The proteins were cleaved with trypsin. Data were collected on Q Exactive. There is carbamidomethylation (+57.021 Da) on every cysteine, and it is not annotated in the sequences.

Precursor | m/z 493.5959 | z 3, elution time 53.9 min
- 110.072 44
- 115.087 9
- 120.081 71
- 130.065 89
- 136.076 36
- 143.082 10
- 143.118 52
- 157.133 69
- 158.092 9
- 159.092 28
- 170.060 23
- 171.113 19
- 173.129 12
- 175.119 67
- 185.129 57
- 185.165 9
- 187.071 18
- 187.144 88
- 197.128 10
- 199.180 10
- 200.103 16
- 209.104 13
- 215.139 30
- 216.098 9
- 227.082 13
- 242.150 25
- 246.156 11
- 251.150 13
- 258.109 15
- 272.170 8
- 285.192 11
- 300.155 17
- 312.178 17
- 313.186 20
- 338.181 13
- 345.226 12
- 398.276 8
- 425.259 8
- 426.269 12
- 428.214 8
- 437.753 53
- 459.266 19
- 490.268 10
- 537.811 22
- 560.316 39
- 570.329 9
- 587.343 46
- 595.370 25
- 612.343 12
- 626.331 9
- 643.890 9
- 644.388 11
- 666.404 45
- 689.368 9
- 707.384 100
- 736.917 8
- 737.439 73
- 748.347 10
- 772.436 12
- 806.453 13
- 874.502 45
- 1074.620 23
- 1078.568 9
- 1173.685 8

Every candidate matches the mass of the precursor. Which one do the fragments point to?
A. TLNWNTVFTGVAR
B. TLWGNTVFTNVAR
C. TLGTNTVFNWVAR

Which one? B, TLWGNTVFTNVAR. Totals of matched b and y ions: 5 for A, 10 for B and 5 for C.

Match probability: 0.99
Assignments:
y1 175.119
y2 246.156
y3 345.226
y4 459.266
y5 560.316
y6 707.384
y7 806.453
y10 1078.568
y12(2+) 689.368
b2 215.139
y1-NH3 158.092
b2-H2O 197.128
a2 187.144
immonium F 120.081
immonium W 159.092